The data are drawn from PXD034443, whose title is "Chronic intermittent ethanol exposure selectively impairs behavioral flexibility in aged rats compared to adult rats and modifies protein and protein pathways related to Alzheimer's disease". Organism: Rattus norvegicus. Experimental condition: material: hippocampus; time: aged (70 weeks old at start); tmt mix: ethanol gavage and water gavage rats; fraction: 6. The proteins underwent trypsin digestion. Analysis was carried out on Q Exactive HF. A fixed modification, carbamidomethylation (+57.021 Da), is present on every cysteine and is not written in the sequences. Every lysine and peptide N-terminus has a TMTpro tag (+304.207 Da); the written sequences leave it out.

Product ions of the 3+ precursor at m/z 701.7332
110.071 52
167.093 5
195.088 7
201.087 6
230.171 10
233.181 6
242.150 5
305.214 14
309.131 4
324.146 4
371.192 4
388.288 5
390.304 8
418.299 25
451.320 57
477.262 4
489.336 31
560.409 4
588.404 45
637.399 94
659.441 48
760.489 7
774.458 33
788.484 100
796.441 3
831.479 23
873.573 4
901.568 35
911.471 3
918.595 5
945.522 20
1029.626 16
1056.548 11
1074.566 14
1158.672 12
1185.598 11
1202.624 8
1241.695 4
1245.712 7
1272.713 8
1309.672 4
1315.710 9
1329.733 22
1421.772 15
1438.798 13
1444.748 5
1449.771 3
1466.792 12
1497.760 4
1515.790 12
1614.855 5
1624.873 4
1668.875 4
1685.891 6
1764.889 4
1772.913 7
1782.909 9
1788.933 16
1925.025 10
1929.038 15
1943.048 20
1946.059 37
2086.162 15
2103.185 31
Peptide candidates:
#1 LAVAELQENGHWK (confidence 99%)
Modified residues: only the fixed ones
Theoretical neutral mass: 2102.1770 Da
Precursor mass error: +0.4 ppm
Share of listed intensity explained: 80%
Bonds covered: 12 of 12
Order not fixed by the main ion series: none
Peak annotations: 788.48 [b5+], 637.40 [y2+], 451.32 [y1+], 110.07 [immonium H], 659.44 [b4+], 588.40 [b3+], 901.57 [b6+], 774.46 [y3+], 489.34 [b2+], 2103.19 [p+], 418.30 [b1+], 831.48 [y4+], 1329.73 [b10+], 945.52 [y5+], 1029.63 [b7+], 305.21 [intact tag], 1074.57 [y6+], 1438.80 [a11+], 1158.67 [b8+], 1515.79 [y10+], 1466.79 [b11+], 1185.60 [y7-NH3+], 1056.55 [y6-H2O+], 1315.71 [y8+], 1272.71 [b9+], 1202.62 [y7+], 390.30 [a1+], 760.49 [a5+], 195.09 [internal GH], 1685.89 [y12+], 201.09 [internal AE], 167.09 [internal GH-CO], 1614.86 [y11+], 1444.75 [y9+], 242.15 [internal LQ], 324.15 [internal HW], 309.13 [internal NGH], 560.41 [a3+], 371.19 [internal ELQ], 873.57 [a6+], 1668.88 [y12-NH3+], 1449.77 [b11-NH3+]